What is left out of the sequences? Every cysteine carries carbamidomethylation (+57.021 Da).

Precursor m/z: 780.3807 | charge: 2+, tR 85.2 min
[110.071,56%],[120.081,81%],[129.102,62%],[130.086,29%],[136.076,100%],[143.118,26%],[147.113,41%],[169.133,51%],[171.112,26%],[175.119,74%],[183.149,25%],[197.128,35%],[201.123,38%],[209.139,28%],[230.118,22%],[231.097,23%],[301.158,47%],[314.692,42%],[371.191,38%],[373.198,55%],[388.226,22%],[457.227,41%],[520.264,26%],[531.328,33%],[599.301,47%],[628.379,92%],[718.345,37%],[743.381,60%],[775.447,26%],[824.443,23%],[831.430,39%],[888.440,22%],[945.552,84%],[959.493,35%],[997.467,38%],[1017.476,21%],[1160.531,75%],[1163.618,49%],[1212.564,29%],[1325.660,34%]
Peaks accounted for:
175.119 → y(1) +R
718.345 → y(6)
831.430 → y(7) +L
959.493 → y(8) +Q
231.097 → b(2) +TE
110.071 → immonium H
120.081 → immonium F
Matches:
#1 TEEQLQLGMHAFR (prob. 0.90)
Modifications: none
Formula: C67H106N20O21S
Monoisotopic mass: 1558.7562 Da
Cleavages seen: 5 of 12
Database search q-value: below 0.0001
Order not shown by the fragments: T1-E2, E3-L5, G8-F12

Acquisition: Sample species: Schistosoma mansoni. Sample details: material: male posterior third (back end); time: adult, 45 days after mouse infection; sex: male. Digestion of the proteins employed trypsin.